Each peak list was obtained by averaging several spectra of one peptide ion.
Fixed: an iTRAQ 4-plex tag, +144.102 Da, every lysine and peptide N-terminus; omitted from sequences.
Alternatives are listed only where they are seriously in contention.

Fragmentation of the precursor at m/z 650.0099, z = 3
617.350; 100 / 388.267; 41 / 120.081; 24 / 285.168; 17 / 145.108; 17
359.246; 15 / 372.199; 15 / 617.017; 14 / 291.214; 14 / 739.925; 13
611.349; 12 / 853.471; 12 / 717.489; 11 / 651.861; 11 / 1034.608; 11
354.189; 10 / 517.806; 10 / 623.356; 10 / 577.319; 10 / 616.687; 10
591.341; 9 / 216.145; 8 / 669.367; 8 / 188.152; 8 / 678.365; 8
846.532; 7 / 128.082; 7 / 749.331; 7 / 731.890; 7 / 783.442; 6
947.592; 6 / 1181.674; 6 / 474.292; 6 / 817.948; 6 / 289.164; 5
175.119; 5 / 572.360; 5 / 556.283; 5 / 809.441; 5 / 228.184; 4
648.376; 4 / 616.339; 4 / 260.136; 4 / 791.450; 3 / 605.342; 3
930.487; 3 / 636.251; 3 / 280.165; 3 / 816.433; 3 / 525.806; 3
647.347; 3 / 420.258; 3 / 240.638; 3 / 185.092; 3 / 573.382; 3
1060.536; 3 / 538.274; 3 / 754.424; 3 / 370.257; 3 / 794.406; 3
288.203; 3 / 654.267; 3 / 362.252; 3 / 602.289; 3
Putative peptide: AS[Phospho]SPSLFSTEGKPK (0.65); ASS[Phospho]PSLFSTEGKPK (0.35)
Protein: SH3 domain-containing kinase-binding protein 1 (Sh3kbp1, Q8R550) | Organism: Mus musculus
Matched peaks under the best match: 291.214 is y1+ | 388.267 is y2+ | 717.489 is y4+ | 359.246 is y4++ | 846.532 is y5+ | 474.292 is y6++ | 1034.608 is y7+ | 517.806 is y7++ | 1181.674 is y8+ | 591.341 is y8++ | 739.925 is y11++ | 783.442 is y12++ | 216.145 is b1+ | 654.267 is b5+ | 370.257 is y2-H2O+ | 817.948 is y13-H3PO4++ | 285.168 is b2-H3PO4+ | 372.199 is b3-H3PO4+ | 556.283 is b5-H3PO4+ | 636.251 is b5-H2O+ | 669.367 is b6-H3PO4+ | 749.331 is b6-H2O+ | 816.433 is b7-H3PO4+ | 731.890 is b12-H3PO4++ | 188.152 is a1+ | 617.350 is parent-H3PO4+++ | 185.092 is internal-SP | 120.081 is imm F | 145.108 is cleaved tag

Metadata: The sample was prepared from Mus musculus. Tandem mass spectra were obtained by HCD.